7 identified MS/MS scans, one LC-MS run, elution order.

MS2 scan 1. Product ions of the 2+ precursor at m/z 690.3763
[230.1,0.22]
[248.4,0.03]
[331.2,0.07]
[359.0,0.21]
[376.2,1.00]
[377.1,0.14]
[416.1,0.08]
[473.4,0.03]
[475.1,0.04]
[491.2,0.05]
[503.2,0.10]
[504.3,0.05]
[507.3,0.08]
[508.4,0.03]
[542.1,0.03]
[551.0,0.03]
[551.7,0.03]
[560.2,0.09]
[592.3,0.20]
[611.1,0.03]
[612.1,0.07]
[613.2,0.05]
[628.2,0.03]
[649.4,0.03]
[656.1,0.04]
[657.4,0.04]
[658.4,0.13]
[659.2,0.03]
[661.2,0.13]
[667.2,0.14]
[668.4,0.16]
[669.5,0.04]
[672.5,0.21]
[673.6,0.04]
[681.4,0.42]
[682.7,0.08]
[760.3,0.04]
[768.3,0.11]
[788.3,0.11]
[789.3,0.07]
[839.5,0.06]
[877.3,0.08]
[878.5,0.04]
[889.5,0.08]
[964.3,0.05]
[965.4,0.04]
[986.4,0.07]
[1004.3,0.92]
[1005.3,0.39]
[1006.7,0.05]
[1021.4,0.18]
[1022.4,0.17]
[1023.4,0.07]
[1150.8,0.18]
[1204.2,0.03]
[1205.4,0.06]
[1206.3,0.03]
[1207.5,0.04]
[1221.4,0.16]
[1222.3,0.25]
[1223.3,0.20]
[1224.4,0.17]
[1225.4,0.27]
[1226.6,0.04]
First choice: (+229.16)-EGSGEVTDK(+229.16)
Confidence: 0.99
Close rivals: -
Mods: a TMT 6/10/11-plex tag on the N-terminus and a TMT 6/10/11-plex tag on K9; Mass error: +2.5 ppm; Intensity explained: 56%
Peak labels:
[230.1,0.22] = unknown
[248.4,0.03] = unknown
[331.2,0.07] = a1
[359.0,0.21] = b1
[376.2,1.00] = y1
[377.1,0.14] = y1 M+1
[416.1,0.08] = b2
[473.4,0.03] = unknown
[475.1,0.04] = unknown
[491.2,0.05] = y2
[503.2,0.10] = b3
[504.3,0.05] = unknown
[507.3,0.08] = unknown
[508.4,0.03] = unknown
[542.1,0.03] = b4-H2O
[551.0,0.03] = unknown
[551.7,0.03] = unknown
[560.2,0.09] = b4
[592.3,0.20] = y3
[611.1,0.03] = unknown
[612.1,0.07] = unknown
[613.2,0.05] = unknown
[628.2,0.03] = unknown
[649.4,0.03] = unknown
[656.1,0.04] = unknown
[657.4,0.04] = unknown
[658.4,0.13] = unknown
[659.2,0.03] = unknown
[661.2,0.13] = a5
[667.2,0.14] = unknown
[668.4,0.16] = unknown
[669.5,0.04] = unknown
[672.5,0.21] = unknown
[673.6,0.04] = unknown
[681.4,0.42] = precursor-H2O++
[682.7,0.08] = unknown
[760.3,0.04] = a6
[768.3,0.11] = unknown
[788.3,0.11] = b6
[789.3,0.07] = b6 M+1
[839.5,0.06] = unknown
[877.3,0.08] = y6
[878.5,0.04] = y6 M+1
[889.5,0.08] = b7
[964.3,0.05] = unknown
[965.4,0.04] = unknown
[986.4,0.07] = b8-H2O
[1004.3,0.92] = b8
[1005.3,0.39] = b8 M+1
[1006.7,0.05] = unknown
[1021.4,0.18] = y8
[1022.4,0.17] = unknown
[1023.4,0.07] = unknown
[1150.8,0.18] = unknown
[1204.2,0.03] = unknown
[1205.4,0.06] = unknown
[1206.3,0.03] = unknown
[1207.5,0.04] = unknown
[1221.4,0.16] = unknown
[1222.3,0.25] = unknown
[1223.3,0.20] = unknown
[1224.4,0.17] = unknown
[1225.4,0.27] = unknown
[1226.6,0.04] = unknown

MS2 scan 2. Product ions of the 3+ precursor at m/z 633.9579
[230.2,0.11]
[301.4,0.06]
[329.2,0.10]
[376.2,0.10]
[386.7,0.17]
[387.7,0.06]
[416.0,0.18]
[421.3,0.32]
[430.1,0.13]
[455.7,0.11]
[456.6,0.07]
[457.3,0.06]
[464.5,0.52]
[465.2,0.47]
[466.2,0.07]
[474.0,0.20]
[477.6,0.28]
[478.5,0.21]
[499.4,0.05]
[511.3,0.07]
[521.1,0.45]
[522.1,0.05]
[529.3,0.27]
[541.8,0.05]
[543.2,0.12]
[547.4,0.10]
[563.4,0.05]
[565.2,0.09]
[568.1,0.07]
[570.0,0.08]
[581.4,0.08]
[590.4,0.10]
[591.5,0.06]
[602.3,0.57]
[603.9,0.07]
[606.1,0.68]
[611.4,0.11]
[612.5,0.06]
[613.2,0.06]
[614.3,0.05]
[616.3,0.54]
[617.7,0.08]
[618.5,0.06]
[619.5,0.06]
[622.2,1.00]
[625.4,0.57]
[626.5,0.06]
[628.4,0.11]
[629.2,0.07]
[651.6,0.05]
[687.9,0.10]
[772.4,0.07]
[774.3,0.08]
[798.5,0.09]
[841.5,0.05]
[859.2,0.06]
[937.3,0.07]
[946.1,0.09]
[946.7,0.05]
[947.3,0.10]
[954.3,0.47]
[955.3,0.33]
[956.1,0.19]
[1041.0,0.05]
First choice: (+229.16)-ASSPAESSPEDSGYMR
Confidence: 0.90
Close rivals: -
Mods: a TMT 6/10/11-plex tag on the N-terminus; Mass error: -0.0 ppm; Intensity explained: 26%
Peak labels:
[230.2,0.11] = unknown
[301.4,0.06] = unknown
[329.2,0.10] = unknown
[376.2,0.10] = unknown
[386.7,0.17] = unknown
[387.7,0.06] = unknown
[416.0,0.18] = unknown
[421.3,0.32] = unknown
[430.1,0.13] = unknown
[455.7,0.11] = unknown
[456.6,0.07] = unknown
[457.3,0.06] = b3-H2O
[464.5,0.52] = unknown
[465.2,0.47] = unknown
[466.2,0.07] = unknown
[474.0,0.20] = b8++
[477.6,0.28] = y8++
[478.5,0.21] = unknown
[499.4,0.05] = unknown
[511.3,0.07] = unknown
[521.1,0.45] = y9++
[522.1,0.05] = unknown
[529.3,0.27] = unknown
[541.8,0.05] = unknown
[543.2,0.12] = unknown
[547.4,0.10] = unknown
[563.4,0.05] = unknown
[565.2,0.09] = y10++
[568.1,0.07] = unknown
[570.0,0.08] = unknown
[581.4,0.08] = unknown
[590.4,0.10] = unknown
[591.5,0.06] = unknown
[602.3,0.57] = unknown
[603.9,0.07] = unknown
[606.1,0.68] = unknown
[611.4,0.11] = unknown
[612.5,0.06] = unknown
[613.2,0.06] = y5
[614.3,0.05] = unknown
[616.3,0.54] = unknown
[617.7,0.08] = unknown
[618.5,0.06] = unknown
[619.5,0.06] = unknown
[622.2,1.00] = unknown
[625.4,0.57] = b5-H2O
[626.5,0.06] = b5-H2O M+1
[628.4,0.11] = unknown
[629.2,0.07] = unknown
[651.6,0.05] = unknown
[687.9,0.10] = b12++
[772.4,0.07] = b6
[774.3,0.08] = unknown
[798.5,0.09] = unknown
[841.5,0.05] = b7-H2O
[859.2,0.06] = unknown
[937.3,0.07] = unknown
[946.1,0.09] = unknown
[946.7,0.05] = unknown
[947.3,0.10] = unknown
[954.3,0.47] = y8
[955.3,0.33] = y8 M+1
[956.1,0.19] = unknown
[1041.0,0.05] = unknown

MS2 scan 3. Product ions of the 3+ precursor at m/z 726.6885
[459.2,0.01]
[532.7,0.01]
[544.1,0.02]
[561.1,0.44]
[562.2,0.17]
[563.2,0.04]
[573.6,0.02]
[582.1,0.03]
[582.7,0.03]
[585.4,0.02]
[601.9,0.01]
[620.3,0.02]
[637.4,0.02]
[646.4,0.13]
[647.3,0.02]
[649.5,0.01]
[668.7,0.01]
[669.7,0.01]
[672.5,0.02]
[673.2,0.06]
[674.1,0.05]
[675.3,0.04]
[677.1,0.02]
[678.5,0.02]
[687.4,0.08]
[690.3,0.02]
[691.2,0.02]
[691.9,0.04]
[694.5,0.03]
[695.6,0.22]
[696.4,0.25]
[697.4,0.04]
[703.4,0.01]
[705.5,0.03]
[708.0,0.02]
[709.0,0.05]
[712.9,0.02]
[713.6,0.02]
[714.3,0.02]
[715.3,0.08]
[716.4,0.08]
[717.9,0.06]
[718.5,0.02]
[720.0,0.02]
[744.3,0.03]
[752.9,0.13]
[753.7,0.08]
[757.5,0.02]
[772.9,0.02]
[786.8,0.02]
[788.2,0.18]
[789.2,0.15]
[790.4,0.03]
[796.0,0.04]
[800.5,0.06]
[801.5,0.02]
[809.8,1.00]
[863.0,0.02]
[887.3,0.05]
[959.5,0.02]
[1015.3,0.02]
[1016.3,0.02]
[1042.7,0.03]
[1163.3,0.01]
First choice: (+229.16)-SSSEAGDGSGVGAVGGIPSDSR
Confidence: 0.90
Close rivals: -
Mods: a TMT 6/10/11-plex tag on the N-terminus; Mass error: +1.7 ppm; Intensity explained: 56%
Peak labels:
[459.2,0.01] = unknown
[532.7,0.01] = unknown
[544.1,0.02] = y5-NH3
[561.1,0.44] = y5
[562.2,0.17] = y5 M+1
[563.2,0.04] = unknown
[573.6,0.02] = unknown
[582.1,0.03] = unknown
[582.7,0.03] = unknown
[585.4,0.02] = unknown
[601.9,0.01] = unknown
[620.3,0.02] = unknown
[637.4,0.02] = unknown
[646.4,0.13] = b13++
[647.3,0.02] = unknown
[649.5,0.01] = unknown
[668.7,0.01] = unknown
[669.7,0.01] = unknown
[672.5,0.02] = unknown
[673.2,0.06] = b5-H2O
[674.1,0.05] = unknown
[675.3,0.04] = unknown
[677.1,0.02] = unknown
[678.5,0.02] = unknown
[687.4,0.08] = unknown
[690.3,0.02] = unknown
[691.2,0.02] = unknown
[691.9,0.04] = unknown
[694.5,0.03] = unknown
[695.6,0.22] = b14++
[696.4,0.25] = unknown
[697.4,0.04] = unknown
[703.4,0.01] = unknown
[705.5,0.03] = unknown
[708.0,0.02] = unknown
[709.0,0.05] = unknown
[712.9,0.02] = unknown
[713.6,0.02] = unknown
[714.3,0.02] = unknown
[715.3,0.08] = unknown
[716.4,0.08] = unknown
[717.9,0.06] = unknown
[718.5,0.02] = unknown
[720.0,0.02] = unknown
[744.3,0.03] = unknown
[752.9,0.13] = b16++
[753.7,0.08] = unknown
[757.5,0.02] = unknown
[772.9,0.02] = unknown
[786.8,0.02] = unknown
[788.2,0.18] = y8
[789.2,0.15] = unknown
[790.4,0.03] = unknown
[796.0,0.04] = unknown
[800.5,0.06] = unknown
[801.5,0.02] = unknown
[809.8,1.00] = b17++
[863.0,0.02] = unknown
[887.3,0.05] = y9
[959.5,0.02] = unknown
[1015.3,0.02] = y11
[1016.3,0.02] = unknown
[1042.7,0.03] = unknown
[1163.3,0.01] = unknown

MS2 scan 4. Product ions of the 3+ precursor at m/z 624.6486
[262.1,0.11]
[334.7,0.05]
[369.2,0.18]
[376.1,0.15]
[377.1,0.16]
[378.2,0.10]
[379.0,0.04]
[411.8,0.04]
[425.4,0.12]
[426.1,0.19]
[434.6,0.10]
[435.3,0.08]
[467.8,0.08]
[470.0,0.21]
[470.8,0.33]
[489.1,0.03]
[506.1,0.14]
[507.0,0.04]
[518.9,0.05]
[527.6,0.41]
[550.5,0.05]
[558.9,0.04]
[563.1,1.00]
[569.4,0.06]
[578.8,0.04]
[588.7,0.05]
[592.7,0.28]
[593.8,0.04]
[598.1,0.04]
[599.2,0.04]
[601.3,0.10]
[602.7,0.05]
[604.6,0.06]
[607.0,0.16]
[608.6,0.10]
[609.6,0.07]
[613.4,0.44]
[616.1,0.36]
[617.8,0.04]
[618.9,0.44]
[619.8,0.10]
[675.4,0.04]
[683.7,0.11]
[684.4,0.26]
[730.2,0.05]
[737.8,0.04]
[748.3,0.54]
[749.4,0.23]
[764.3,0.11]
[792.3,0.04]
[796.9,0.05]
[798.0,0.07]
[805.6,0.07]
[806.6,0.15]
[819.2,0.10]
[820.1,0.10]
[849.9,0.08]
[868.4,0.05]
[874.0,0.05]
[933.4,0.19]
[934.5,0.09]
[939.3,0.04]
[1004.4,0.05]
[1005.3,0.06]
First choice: (+229.16)-HSDVSLANAELEDSR
Confidence: 0.99
Close rivals: -
Mods: a TMT 6/10/11-plex tag on the N-terminus; Mass error: +0.9 ppm; Intensity explained: 48%
Peak labels:
[262.1,0.11] = y2
[334.7,0.05] = b4++
[369.2,0.18] = unknown
[376.1,0.15] = unknown
[377.1,0.16] = y3
[378.2,0.10] = unknown
[379.0,0.04] = unknown
[411.8,0.04] = unknown
[425.4,0.12] = unknown
[426.1,0.19] = unknown
[434.6,0.10] = b6++
[435.3,0.08] = unknown
[467.8,0.08] = unknown
[470.0,0.21] = b7++
[470.8,0.33] = unknown
[489.1,0.03] = y4-NH3
[506.1,0.14] = y4
[507.0,0.04] = y4 M+1
[518.9,0.05] = unknown
[527.6,0.41] = b8++
[550.5,0.05] = unknown
[558.9,0.04] = unknown
[563.1,1.00] = b9++
[569.4,0.06] = unknown
[578.8,0.04] = unknown
[588.7,0.05] = unknown
[592.7,0.28] = unknown
[593.8,0.04] = unknown
[598.1,0.04] = unknown
[599.2,0.04] = unknown
[601.3,0.10] = y5-H2O
[602.7,0.05] = y11++
[604.6,0.06] = unknown
[607.0,0.16] = unknown
[608.6,0.10] = unknown
[609.6,0.07] = unknown
[613.4,0.44] = unknown
[616.1,0.36] = unknown
[617.8,0.04] = unknown
[618.9,0.44] = precursor-H2O+++
[619.8,0.10] = unknown
[675.4,0.04] = unknown
[683.7,0.11] = b11++
[684.4,0.26] = unknown
[730.2,0.05] = y6-H2O
[737.8,0.04] = unknown
[748.3,0.54] = y6
[749.4,0.23] = y6 M+1
[764.3,0.11] = unknown
[792.3,0.04] = unknown
[796.9,0.05] = unknown
[798.0,0.07] = unknown
[805.6,0.07] = unknown
[806.6,0.15] = unknown
[819.2,0.10] = y7
[820.1,0.10] = unknown
[849.9,0.08] = unknown
[868.4,0.05] = b6
[874.0,0.05] = unknown
[933.4,0.19] = y8
[934.5,0.09] = y8 M+1
[939.3,0.04] = unknown
[1004.4,0.05] = y9
[1005.3,0.06] = unknown

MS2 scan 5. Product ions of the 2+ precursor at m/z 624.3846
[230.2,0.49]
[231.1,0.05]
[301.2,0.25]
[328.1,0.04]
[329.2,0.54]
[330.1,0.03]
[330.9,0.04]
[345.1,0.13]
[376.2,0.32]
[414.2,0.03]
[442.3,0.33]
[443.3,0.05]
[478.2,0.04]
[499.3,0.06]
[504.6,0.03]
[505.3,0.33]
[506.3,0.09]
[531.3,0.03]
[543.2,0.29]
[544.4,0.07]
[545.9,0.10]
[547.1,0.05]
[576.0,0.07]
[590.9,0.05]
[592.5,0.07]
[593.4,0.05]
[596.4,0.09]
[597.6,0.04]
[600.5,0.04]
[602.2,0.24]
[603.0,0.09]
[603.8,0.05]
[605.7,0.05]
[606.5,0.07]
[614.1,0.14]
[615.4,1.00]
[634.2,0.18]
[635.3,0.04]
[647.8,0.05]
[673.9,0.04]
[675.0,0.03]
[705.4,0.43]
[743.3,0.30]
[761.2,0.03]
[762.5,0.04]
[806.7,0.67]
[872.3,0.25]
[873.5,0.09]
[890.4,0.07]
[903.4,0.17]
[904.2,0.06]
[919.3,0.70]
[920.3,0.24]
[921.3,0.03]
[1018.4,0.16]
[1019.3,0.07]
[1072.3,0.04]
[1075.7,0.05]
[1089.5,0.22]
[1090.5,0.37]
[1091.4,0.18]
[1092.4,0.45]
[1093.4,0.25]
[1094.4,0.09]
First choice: (+229.16)-VLTAEEK(+229.16)
Confidence: 0.95
Close rivals: (+229.16)-VITAEEK(+229.16) - 0.05
The sequence fits with Ile and with Leu.
Mods: a TMT 6/10/11-plex tag on the N-terminus and a TMT 6/10/11-plex tag on K7; Mass error: +0.6 ppm; Intensity explained: 58%
Peak labels (best match):
[230.2,0.49] = unknown
[231.1,0.05] = unknown
[301.2,0.25] = a1
[328.1,0.04] = unknown
[329.2,0.54] = b1
[330.1,0.03] = unknown
[330.9,0.04] = unknown
[345.1,0.13] = unknown
[376.2,0.32] = y1
[414.2,0.03] = a2
[442.3,0.33] = b2
[443.3,0.05] = b2 M+1
[478.2,0.04] = unknown
[499.3,0.06] = unknown
[504.6,0.03] = unknown
[505.3,0.33] = y2
[506.3,0.09] = y2 M+1
[531.3,0.03] = unknown
[543.2,0.29] = b3
[544.4,0.07] = unknown
[545.9,0.10] = unknown
[547.1,0.05] = unknown
[576.0,0.07] = unknown
[590.9,0.05] = unknown
[592.5,0.07] = unknown
[593.4,0.05] = unknown
[596.4,0.09] = b4-H2O
[597.6,0.04] = unknown
[600.5,0.04] = unknown
[602.2,0.24] = unknown
[603.0,0.09] = unknown
[603.8,0.05] = unknown
[605.7,0.05] = unknown
[606.5,0.07] = unknown
[614.1,0.14] = b4
[615.4,1.00] = precursor-H2O++
[634.2,0.18] = y3
[635.3,0.04] = y3 M+1
[647.8,0.05] = unknown
[673.9,0.04] = unknown
[675.0,0.03] = unknown
[705.4,0.43] = y4
[743.3,0.30] = b5
[761.2,0.03] = unknown
[762.5,0.04] = unknown
[806.7,0.67] = y5
[872.3,0.25] = b6
[873.5,0.09] = unknown
[890.4,0.07] = unknown
[903.4,0.17] = unknown
[904.2,0.06] = unknown
[919.3,0.70] = y6
[920.3,0.24] = y6 M+1
[921.3,0.03] = unknown
[1018.4,0.16] = unknown
[1019.3,0.07] = unknown
[1072.3,0.04] = unknown
[1075.7,0.05] = unknown
[1089.5,0.22] = unknown
[1090.5,0.37] = unknown
[1091.4,0.18] = unknown
[1092.4,0.45] = unknown
[1093.4,0.25] = unknown
[1094.4,0.09] = unknown

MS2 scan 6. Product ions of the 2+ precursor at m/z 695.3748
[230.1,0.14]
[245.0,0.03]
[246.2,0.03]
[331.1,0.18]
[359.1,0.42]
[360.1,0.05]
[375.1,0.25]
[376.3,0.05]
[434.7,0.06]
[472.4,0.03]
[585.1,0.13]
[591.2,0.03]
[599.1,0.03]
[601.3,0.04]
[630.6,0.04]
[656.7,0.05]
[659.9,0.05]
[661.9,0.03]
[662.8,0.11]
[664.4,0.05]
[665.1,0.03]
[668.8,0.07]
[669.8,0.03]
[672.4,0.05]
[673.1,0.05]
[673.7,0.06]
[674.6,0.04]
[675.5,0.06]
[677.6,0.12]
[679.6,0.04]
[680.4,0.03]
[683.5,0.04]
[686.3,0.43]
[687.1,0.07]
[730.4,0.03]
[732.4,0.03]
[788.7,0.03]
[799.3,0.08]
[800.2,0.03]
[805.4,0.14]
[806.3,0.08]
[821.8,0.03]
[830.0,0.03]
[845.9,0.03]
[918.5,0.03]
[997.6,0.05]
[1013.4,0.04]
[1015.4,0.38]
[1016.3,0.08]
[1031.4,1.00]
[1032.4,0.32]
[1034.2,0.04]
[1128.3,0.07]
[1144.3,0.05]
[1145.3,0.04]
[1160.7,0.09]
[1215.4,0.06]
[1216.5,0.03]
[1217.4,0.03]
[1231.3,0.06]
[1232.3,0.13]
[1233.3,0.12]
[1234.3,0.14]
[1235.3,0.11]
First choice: (+229.16)-EPETLSEISR
Confidence: 0.99
Close rivals: -
Mods: a TMT 6/10/11-plex tag on the N-terminus; Mass error: +0.0 ppm; Intensity explained: 52%
Peak labels:
[230.1,0.14] = unknown
[245.0,0.03] = y2-NH3
[246.2,0.03] = unknown
[331.1,0.18] = a1
[359.1,0.42] = b1
[360.1,0.05] = b1 M+1
[375.1,0.25] = y3
[376.3,0.05] = y3 M+1
[434.7,0.06] = unknown
[472.4,0.03] = unknown
[585.1,0.13] = b3
[591.2,0.03] = y5
[599.1,0.03] = unknown
[601.3,0.04] = unknown
[630.6,0.04] = unknown
[656.7,0.05] = unknown
[659.9,0.05] = unknown
[661.9,0.03] = unknown
[662.8,0.11] = unknown
[664.4,0.05] = unknown
[665.1,0.03] = unknown
[668.8,0.07] = unknown
[669.8,0.03] = unknown
[672.4,0.05] = unknown
[673.1,0.05] = unknown
[673.7,0.06] = unknown
[674.6,0.04] = unknown
[675.5,0.06] = unknown
[677.6,0.12] = unknown
[679.6,0.04] = unknown
[680.4,0.03] = unknown
[683.5,0.04] = unknown
[686.3,0.43] = unknown
[687.1,0.07] = unknown
[730.4,0.03] = unknown
[732.4,0.03] = unknown
[788.7,0.03] = unknown
[799.3,0.08] = b5
[800.2,0.03] = b5 M+1
[805.4,0.14] = y7
[806.3,0.08] = y7 M+1
[821.8,0.03] = unknown
[830.0,0.03] = unknown
[845.9,0.03] = unknown
[918.5,0.03] = unknown
[997.6,0.05] = unknown
[1013.4,0.04] = y9-H2O
[1015.4,0.38] = b7
[1016.3,0.08] = b7 M+1
[1031.4,1.00] = y9
[1032.4,0.32] = y9 M+1
[1034.2,0.04] = unknown
[1128.3,0.07] = unknown
[1144.3,0.05] = unknown
[1145.3,0.04] = unknown
[1160.7,0.09] = unknown
[1215.4,0.06] = unknown
[1216.5,0.03] = unknown
[1217.4,0.03] = unknown
[1231.3,0.06] = unknown
[1232.3,0.13] = unknown
[1233.3,0.12] = unknown
[1234.3,0.14] = unknown
[1235.3,0.11] = unknown

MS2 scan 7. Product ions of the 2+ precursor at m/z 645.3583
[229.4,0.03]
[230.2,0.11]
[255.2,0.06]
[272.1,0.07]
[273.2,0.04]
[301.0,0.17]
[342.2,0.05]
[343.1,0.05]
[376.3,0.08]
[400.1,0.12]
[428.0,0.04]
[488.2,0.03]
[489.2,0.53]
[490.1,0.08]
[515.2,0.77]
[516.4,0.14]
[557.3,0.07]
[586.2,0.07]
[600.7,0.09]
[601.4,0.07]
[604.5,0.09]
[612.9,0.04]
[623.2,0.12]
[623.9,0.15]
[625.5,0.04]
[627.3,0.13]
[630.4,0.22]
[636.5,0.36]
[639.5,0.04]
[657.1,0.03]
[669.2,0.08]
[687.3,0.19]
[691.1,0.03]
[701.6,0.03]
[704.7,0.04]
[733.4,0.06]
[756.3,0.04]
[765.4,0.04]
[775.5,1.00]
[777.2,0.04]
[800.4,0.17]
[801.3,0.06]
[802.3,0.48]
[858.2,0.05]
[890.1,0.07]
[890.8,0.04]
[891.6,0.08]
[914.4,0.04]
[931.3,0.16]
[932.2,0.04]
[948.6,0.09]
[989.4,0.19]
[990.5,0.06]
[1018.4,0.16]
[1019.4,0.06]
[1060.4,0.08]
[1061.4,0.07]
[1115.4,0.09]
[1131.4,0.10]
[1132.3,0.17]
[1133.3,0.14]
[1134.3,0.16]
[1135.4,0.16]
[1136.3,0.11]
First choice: (+229.16)-AVDATLMSPR
Confidence: 0.99
Close rivals: -
Mods: a TMT 6/10/11-plex tag on the N-terminus; Mass error: +0.6 ppm; Intensity explained: 46%
Peak labels:
[229.4,0.03] = unknown
[230.2,0.11] = unknown
[255.2,0.06] = unknown
[272.1,0.07] = y2
[273.2,0.04] = unknown
[301.0,0.17] = b1
[342.2,0.05] = unknown
[343.1,0.05] = unknown
[376.3,0.08] = unknown
[400.1,0.12] = b2
[428.0,0.04] = unknown
[488.2,0.03] = unknown
[489.2,0.53] = unknown
[490.1,0.08] = y4
[515.2,0.77] = b3
[516.4,0.14] = b3 M+1
[557.3,0.07] = unknown
[586.2,0.07] = unknown
[600.7,0.09] = unknown
[601.4,0.07] = unknown
[604.5,0.09] = unknown
[612.9,0.04] = unknown
[623.2,0.12] = unknown
[623.9,0.15] = unknown
[625.5,0.04] = unknown
[627.3,0.13] = unknown
[630.4,0.22] = unknown
[636.5,0.36] = precursor-H2O++
[639.5,0.04] = unknown
[657.1,0.03] = unknown
[669.2,0.08] = unknown
[687.3,0.19] = b5
[691.1,0.03] = unknown
[701.6,0.03] = unknown
[704.7,0.04] = unknown
[733.4,0.06] = unknown
[756.3,0.04] = unknown
[765.4,0.04] = unknown
[775.5,1.00] = y7
[777.2,0.04] = unknown
[800.4,0.17] = b6
[801.3,0.06] = b6 M+1
[802.3,0.48] = unknown
[858.2,0.05] = unknown
[890.1,0.07] = unknown
[890.8,0.04] = unknown
[891.6,0.08] = unknown
[914.4,0.04] = unknown
[931.3,0.16] = b7
[932.2,0.04] = b7 M+1
[948.6,0.09] = unknown
[989.4,0.19] = y9
[990.5,0.06] = unknown
[1018.4,0.16] = b8
[1019.4,0.06] = b8 M+1
[1060.4,0.08] = unknown
[1061.4,0.07] = unknown
[1115.4,0.09] = b9
[1131.4,0.10] = unknown
[1132.3,0.17] = unknown
[1133.3,0.14] = unknown
[1134.3,0.16] = unknown
[1135.4,0.16] = unknown
[1136.3,0.11] = unknown

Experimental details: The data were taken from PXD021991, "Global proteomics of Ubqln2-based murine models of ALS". Species listed for the study: Homo sapiens and Mus musculus. Sample details: material: hippocampus; tmt channels: Ubqln2 knockout and wild type littermates mixed; method: TMT10-plex SPS-MS3, Orbitrap Fusion; fraction: 5. Digested with trypsin. Method used for fragmentation: CID. The fragment scans are low resolution (about ±0.5 m/z).